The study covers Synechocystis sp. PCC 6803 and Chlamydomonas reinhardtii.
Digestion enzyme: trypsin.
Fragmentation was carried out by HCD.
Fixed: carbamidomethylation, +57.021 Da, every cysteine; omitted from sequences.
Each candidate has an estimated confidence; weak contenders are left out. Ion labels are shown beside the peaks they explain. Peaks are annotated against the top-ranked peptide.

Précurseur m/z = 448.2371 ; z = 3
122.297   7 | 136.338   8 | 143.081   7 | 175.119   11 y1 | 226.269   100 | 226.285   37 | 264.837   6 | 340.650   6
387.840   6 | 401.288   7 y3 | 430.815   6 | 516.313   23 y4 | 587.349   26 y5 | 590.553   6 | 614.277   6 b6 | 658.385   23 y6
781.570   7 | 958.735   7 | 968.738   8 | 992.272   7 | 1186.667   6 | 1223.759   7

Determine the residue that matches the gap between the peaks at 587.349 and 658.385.
Peak-to-peak difference 71.036; matches alanine (A), residue mass 71.037.

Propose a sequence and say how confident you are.
QAEVDAAAADLLR (confidence 0.99)

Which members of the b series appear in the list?
b6.